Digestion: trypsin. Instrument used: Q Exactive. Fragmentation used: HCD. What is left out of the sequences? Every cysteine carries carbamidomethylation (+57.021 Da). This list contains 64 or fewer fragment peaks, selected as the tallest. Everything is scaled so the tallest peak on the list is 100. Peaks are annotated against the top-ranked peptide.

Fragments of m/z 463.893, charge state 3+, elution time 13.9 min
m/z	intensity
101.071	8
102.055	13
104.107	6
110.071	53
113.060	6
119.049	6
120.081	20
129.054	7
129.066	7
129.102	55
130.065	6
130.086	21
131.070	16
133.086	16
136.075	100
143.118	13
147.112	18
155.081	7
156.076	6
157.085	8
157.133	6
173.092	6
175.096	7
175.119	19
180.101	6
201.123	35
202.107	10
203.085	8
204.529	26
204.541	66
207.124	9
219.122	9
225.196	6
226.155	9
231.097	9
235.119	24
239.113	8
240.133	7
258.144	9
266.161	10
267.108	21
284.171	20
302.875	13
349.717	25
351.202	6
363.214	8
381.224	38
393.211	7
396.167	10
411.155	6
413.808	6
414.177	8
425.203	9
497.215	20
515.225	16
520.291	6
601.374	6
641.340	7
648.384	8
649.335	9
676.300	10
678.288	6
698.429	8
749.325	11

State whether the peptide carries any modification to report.
Yes (oxidation on M8).

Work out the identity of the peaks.
* 147.11 = y1 +K
* 284.17 = y2 +H
* 381.22 = y3 +P
* 641.34 = y5 +LM[Oxidation]
* 267.11 = b2 +HE
* 414.18 = b3 +F
* 515.23 = b4 +T
* 678.29 = b5 +Y
* 749.33 = b6 +A
* 129.10 = y1-H2O
* 130.09 = y1-NH3
* 266.16 = y2-H2O
* 363.21 = y3-H2O
* 648.38 = y6-CH4SO
* 396.17 = b3-H2O
* 497.22 = b4-H2O
* 239.11 = a2
* 102.06 = immonium E
* 110.07 = immonium H
* 120.08 = immonium F
* 136.08 = immonium Y

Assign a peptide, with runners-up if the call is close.
- HEFTYALM[Oxidation]PHK, 0.99

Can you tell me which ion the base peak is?
That's immonium Y at m/z 136.075, in other words the immonium ion of tyrosine.

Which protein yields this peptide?
Alpha-mannosidase 2C1 (Man2c1, Q91W89), residues 901 to 911.

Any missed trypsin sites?
Zero.

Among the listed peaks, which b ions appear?
b2, b3, b4, b5 and b6.